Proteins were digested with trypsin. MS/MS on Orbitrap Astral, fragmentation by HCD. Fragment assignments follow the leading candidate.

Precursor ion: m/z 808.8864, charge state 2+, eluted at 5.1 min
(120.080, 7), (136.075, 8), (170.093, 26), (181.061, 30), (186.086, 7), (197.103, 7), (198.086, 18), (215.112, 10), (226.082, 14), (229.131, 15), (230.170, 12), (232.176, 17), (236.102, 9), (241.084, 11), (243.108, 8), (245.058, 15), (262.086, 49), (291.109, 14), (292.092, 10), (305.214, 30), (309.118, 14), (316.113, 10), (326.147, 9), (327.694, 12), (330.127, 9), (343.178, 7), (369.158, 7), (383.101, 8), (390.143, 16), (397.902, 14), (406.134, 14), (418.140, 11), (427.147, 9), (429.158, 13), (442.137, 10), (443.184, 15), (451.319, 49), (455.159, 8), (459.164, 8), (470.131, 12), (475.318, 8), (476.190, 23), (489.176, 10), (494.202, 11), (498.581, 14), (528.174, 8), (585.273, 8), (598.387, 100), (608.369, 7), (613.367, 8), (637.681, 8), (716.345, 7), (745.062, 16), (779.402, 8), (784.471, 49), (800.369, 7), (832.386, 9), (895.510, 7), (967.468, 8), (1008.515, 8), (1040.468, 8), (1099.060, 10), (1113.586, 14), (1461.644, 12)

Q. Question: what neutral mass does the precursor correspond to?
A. Neutral mass = 2 × (m/z − 1.00728) = 1615.758 Da.

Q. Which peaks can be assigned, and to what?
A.
y1 +K(+304.21)	451.319
y2 +F	598.387
y3 +W	784.471
y6 +AEE	1113.586
b2 +NM(+15.99)	262.086
b3 +Q	390.143
b2-CH4SO	198.086
b2-NH3	245.058
b3-CH4SO	326.147
prec-NH3++	800.369
int(AEE)	330.127
int(QNAE)	443.184
immonium F	120.080
cleaved tag	305.214

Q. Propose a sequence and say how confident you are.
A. NM(+15.99)QNAEEWFK(+304.21)
Conf.: near certain